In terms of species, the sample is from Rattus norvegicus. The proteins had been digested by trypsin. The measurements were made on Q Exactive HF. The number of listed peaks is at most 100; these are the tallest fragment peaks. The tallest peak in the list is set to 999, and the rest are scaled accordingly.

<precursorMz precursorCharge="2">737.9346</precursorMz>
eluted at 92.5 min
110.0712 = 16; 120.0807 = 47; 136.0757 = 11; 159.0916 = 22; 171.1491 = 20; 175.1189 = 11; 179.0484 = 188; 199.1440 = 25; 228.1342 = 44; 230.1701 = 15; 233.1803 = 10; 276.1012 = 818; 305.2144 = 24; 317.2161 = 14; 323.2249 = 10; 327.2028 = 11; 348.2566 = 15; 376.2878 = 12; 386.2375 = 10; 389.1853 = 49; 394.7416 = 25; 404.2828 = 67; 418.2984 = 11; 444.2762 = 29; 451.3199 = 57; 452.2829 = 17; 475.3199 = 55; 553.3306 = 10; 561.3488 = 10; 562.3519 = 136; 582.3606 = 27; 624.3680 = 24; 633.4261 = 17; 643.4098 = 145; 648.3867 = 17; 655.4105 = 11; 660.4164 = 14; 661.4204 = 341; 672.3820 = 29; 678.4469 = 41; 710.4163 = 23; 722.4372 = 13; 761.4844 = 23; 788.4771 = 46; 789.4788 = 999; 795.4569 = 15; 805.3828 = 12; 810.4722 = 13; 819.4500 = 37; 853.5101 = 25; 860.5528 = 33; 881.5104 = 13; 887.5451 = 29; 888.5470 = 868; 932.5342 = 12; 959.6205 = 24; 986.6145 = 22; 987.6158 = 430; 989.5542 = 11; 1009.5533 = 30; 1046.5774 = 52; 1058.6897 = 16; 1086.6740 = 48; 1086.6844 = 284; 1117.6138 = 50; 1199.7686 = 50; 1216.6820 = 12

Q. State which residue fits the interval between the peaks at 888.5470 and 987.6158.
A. The spacing of 99.0688 matches valine (V), whose residue mass is 99.0684.

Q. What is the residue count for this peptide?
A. Number of residues: 11.

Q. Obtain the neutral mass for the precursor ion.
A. Taking the proton mass 1.00728 off the m/z and then multiplying by 2 gives 1473.855 Da.

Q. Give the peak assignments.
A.
789.4788 b5
888.5470 b6
276.1012 y2
987.6158 b7
661.4204 b4
1086.6844 b8
179.0484 y1
643.4098 b4-H2O
562.3519 b3
404.2828 b1
475.3199 b2
1199.7686 b9
389.1853 y3
228.1342 int(VQ)
860.5528 a6
199.1440 int(VV)
959.6205 a7
305.2144 tag ion
761.4844 a5
171.1491 int(VV-CO)
633.4261 a4
1058.6897 a8
376.2878 a1
327.2028 int(VQV)

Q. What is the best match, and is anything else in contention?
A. [TMTpro]-VASVQVVVIPC[Carbamidomethyl]
Posterior probability: 0.99
Alternative assignments: none

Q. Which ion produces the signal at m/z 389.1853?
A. The ion observed at m/z 389.1853 is y3. It represents the last 3 residues (IPC), charge 1+.